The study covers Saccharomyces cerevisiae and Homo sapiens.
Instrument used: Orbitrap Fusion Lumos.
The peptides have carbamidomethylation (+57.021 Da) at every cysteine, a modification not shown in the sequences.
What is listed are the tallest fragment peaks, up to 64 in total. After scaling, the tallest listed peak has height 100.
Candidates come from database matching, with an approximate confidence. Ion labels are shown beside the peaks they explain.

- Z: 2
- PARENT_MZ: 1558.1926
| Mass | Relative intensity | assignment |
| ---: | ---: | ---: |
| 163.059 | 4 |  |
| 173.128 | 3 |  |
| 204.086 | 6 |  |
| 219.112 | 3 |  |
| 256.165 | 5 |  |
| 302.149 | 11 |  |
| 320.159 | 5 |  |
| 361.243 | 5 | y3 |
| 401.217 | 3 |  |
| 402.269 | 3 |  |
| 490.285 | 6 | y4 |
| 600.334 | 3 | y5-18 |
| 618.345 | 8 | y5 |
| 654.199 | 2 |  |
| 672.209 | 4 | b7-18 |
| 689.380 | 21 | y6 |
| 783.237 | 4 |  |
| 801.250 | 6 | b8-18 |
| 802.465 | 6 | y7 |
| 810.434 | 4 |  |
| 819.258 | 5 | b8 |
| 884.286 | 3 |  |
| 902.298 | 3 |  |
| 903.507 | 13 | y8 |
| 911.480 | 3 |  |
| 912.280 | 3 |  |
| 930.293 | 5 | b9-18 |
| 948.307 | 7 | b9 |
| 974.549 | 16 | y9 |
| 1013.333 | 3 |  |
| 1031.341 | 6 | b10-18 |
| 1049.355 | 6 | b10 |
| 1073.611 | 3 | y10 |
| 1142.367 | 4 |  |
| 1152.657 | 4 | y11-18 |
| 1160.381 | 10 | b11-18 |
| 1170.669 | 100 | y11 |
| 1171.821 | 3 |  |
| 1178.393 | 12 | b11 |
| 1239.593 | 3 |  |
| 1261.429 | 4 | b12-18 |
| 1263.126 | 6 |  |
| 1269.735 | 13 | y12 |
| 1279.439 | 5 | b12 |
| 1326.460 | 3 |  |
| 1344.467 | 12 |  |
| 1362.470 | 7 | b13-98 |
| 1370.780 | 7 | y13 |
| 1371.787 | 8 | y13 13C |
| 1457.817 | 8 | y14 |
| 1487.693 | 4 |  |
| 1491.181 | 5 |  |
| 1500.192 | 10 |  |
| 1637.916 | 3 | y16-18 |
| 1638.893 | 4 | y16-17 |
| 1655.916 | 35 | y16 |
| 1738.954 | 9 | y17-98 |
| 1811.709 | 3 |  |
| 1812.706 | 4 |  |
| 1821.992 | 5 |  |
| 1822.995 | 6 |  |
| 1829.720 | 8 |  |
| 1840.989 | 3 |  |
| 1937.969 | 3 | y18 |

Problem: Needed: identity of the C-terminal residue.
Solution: K, lysine.

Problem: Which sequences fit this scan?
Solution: GSGEDDEEETETT[Phospho]PTSTVPVATIAQETLK
Confidence in the match: near certain, 98%